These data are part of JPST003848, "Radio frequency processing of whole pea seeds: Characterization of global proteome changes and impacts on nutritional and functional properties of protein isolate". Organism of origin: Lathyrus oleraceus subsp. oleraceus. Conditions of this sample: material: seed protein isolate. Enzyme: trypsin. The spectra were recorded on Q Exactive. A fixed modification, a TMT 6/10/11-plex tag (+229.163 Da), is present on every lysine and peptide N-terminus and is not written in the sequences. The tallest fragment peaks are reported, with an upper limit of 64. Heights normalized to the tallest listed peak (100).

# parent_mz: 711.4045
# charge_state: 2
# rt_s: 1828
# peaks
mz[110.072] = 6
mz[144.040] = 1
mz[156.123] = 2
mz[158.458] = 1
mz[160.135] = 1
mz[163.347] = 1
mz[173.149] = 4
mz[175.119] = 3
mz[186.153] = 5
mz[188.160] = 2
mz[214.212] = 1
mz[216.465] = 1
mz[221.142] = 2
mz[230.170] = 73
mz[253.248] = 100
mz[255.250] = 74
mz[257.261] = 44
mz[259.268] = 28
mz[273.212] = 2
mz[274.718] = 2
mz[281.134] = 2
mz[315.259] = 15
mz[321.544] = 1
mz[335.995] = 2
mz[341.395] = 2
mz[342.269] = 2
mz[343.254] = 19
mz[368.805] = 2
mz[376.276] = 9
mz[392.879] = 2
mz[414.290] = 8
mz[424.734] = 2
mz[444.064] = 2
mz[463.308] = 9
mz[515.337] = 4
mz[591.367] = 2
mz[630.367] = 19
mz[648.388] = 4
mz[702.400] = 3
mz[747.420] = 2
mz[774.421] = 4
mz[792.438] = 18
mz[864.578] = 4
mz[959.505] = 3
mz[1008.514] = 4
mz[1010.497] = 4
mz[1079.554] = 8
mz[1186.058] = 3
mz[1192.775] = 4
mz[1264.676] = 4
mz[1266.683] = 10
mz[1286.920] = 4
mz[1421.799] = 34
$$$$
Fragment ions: 376.276 is y1 +K | 463.308 is y2 +S | 591.367 is y3 +Q | 648.388 is y4 +G | 792.438 is y6 +GS | 1008.514 is y8 +TD | 1079.554 is y9 +A | 343.254 is b1 +I | 414.290 is b2 +A | 515.337 is b3 +T | 630.367 is b4 +D | 774.421 is b6 +GS | 959.505 is b8 +GQ | 315.259 is a1 | 702.400 is precursor-H2O^2+ | 1421.799 is precursor | 230.170 is intact tag
Possible sequences:
  IATDGSGQSK (near certain)
PTMs: only the fixed ones; Molecular formula: C54[13C]8H106N14[15N]2O21; Calculated monoisotopic mass: 1420.7928 Da; Mass error: +1.2 ppm; Intensity explained: 42%; Backbone bonds with an ion: 8 of 9; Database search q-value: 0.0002; Protein's organism: Pisum sativum